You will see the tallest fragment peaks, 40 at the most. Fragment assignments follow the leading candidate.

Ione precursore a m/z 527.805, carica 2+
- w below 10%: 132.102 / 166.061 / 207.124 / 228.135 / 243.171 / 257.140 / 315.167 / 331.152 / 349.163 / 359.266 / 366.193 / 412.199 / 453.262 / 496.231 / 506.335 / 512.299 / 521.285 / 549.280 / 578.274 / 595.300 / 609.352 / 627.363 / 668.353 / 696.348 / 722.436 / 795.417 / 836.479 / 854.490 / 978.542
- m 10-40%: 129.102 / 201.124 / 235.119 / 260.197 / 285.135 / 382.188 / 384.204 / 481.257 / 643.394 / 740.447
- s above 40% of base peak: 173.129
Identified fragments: 132.10 is y1 +L | 260.20 is y2 +K | 359.27 is y3 +V | 506.34 is y4 +F | 643.39 is y5 +H | 740.45 is y6 +P | 854.49 is y7 +N | 201.12 is b2 +SL | 315.17 is b3 +N | 549.28 is b5 +PH | 696.35 is b6 +F | 795.42 is b7 +V | 243.17 is y2-17 | 173.13 is a2 | 521.29 is a5 | 668.35 is a6 | 207.12 is internal PH-28 | 228.14 is internal LN | 235.12 is internal PH | 257.14 is internal HF-28 | 285.14 is internal HF | 349.16 is internal NPH | 382.19 is internal PHF | 384.20 is internal HFV | 481.26 is internal PHFV | 496.23 is internal NPHF | 512.30 is internal HFVK | 609.35 is internal PHFVK
Leading candidate: SLNPHFVKL
How sure: 0.99
PTMs: none; Chemical formula: C50H79N13O12; Stretches of unproven order: S1-L2

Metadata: Source species: Caenorhabditis elegans. The peptides come from proteins digested with chymotrypsin.